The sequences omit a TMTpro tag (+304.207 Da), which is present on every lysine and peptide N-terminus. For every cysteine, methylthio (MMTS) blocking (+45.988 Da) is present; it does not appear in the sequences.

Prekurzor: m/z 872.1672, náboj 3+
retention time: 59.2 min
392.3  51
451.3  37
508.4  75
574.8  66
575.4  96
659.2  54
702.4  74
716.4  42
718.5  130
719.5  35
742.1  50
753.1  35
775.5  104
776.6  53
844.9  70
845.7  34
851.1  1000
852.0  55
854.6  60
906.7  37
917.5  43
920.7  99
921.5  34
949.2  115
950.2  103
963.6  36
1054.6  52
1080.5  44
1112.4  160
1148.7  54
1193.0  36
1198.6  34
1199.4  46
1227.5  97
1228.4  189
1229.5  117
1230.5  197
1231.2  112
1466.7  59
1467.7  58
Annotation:
b1 392.3
y1 451.3
y2 508.4
b5++ 574.8
b8++ 702.4
b4 716.4
y4 718.5
y4 M+1 719.5
b9++ 753.1
y5 775.5
y5 M+1 776.6
y6 906.7
b12++ 920.7
b13++ 949.2
y7 963.6
y16++ 1112.4
b5 1148.7
y12 1466.7
y12 M+1 1467.7
Candidate: SPQVKPASTM(ox)GMGPLGK (95%)
Chemical formula: C96[13C]21H199N23[15N]6O32S2
Calculated mass: 2613.4804 Da
Mass error: -0.2 ppm
Bond coverage: 11 of 16
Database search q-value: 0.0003

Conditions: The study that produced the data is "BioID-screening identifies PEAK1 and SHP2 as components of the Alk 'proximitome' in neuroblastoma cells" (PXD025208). The sample was taken from Homo sapiens. Conditions of this sample: strain: neuroblastoma cell line expressing inducible ALK-BirA*; material: cells; extract: streptavidin pull-down of biotinylated proteins. Protein digestion was performed with trypsin. Instrument: Orbitrap Fusion Lumos; fragmentation: CID. The fragment scans are low resolution (about ±0.5 m/z).